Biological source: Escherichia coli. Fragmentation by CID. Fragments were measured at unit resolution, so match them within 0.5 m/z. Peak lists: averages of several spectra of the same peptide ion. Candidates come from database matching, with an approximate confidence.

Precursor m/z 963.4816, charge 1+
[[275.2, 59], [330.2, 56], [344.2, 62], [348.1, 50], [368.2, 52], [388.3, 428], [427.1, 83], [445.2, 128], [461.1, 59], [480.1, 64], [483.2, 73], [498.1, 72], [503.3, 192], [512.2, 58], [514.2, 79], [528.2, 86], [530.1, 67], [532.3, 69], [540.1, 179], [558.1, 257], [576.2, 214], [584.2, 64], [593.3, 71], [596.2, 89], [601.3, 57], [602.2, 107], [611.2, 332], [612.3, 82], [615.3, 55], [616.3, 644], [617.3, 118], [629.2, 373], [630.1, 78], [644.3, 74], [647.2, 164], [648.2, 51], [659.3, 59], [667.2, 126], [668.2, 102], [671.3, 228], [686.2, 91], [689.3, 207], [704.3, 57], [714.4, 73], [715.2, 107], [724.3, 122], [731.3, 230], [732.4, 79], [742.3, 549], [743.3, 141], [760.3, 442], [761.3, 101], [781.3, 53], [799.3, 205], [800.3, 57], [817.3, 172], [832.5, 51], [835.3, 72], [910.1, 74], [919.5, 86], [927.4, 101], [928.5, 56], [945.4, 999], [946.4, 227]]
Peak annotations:
388.3 → y(4)
503.3 → y(5)
616.3 → y(6)
731.3 → y(7)
576.2 → b(5)
689.3 → b(6)
760.3 → b(7)
817.3 → b(8)
558.1 → b(5)-H2O
671.3 → b(6)-H2O
742.3 → b(7)-H2O
799.3 → b(8)-H2O
945.4 → precursor-H2O
617.3 → y(6)+i
732.4 → y(7)+i
743.3 → b(7)-H2O+i
761.3 → b(7)+i
800.3 → b(8)-H2O+i
Proposed peptide: MTDLDLAGK, probability 0.99
Chemical formula: C40H70N10O15S
Bond coverage: 7 of 8
Protein: Phosphoglycerate kinase (pgk, P0A799)
Taxon: Escherichia coli
Order not shown by the fragments: M1-T2